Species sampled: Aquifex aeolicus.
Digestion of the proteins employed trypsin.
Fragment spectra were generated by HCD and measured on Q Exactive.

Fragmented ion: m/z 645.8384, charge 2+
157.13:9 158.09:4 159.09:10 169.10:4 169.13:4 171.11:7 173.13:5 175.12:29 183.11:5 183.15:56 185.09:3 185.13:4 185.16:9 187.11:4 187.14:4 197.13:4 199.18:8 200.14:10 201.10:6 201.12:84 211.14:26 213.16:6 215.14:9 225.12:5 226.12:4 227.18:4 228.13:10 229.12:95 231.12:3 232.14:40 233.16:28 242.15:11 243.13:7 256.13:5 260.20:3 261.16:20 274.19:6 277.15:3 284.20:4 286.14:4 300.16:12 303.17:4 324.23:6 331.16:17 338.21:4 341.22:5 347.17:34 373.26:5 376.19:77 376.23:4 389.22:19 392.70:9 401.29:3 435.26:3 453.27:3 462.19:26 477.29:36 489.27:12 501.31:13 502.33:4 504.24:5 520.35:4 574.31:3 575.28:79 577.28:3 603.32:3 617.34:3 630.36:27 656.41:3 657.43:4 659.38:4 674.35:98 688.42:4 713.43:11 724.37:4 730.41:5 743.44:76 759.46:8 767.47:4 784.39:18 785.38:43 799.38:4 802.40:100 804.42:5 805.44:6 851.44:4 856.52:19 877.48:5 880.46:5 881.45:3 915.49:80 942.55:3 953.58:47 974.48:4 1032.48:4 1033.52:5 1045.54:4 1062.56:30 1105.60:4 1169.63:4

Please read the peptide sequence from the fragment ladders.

The precursor has m/z 645.8384 and charge 2+, which gives a neutral mass of 1289.662 Da.

y ions: C-terminus first, starting mass water plus a proton (19.018):
y1 175.12: +156.10 = R
y2 232.14: +57.02 = G
y3 347.17: +115.03 = D
y4 462.19: +115.02 = D
y5 575.28: +113.09 = L/I
y6 674.35: +99.07 = V
y7 802.40: +128.05 = Q
y8 915.49: +113.09 = L/I
y9 1062.56: +147.07 = F
From the end of the y ladder to the whole peptide (MH+): 228.11 = a gap consistent with D + L/I, or E + V, or M + P

b-ion series, N-terminus onward, starting at 1.007 (a proton):
b2 229.12: +228.11 = a gap consistent with D + L/I, or E + V, or M + P
b3 376.19: +147.07 = F
b4 489.27: +113.08 = L/I

Together the steps give {228.11}FLQVLDDGR, with each open stretch written as its mass. Read L as L or I.

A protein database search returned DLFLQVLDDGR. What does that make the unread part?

The gap of 228.11 is DL, calculated 228.111.
Calculated mass 1289.662 Da; observed 1289.662 Da.

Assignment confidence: very high
Interpreted peaks: {"175.12": "y_1", "232.14": "y_2", "347.17": "y_3", "462.19": "y_4", "575.28": "y_5", "674.35": "y_6", "802.40": "y_7", "915.49": "y_8", "1062.56": "y_9", "229.12": "b_2", "376.19": "b_3", "489.27": "b_4", "158.09": "y_1-NH3", "784.39": "y_7-H2O", "785.38": "y_7-NH3", "392.70": "y_7-H2O²⁺", "1045.54": "y_9-NH3", "201.12": "a_2", "185.16": "internal VL-CO", "200.14": "internal QV-CO", "213.16": "internal VL", "228.13": "internal QV", "233.16": "internal LF-CO", "242.15": "internal LQ", "261.16": "internal LF", "341.22": "internal LQV", "389.22": "internal FLQ"}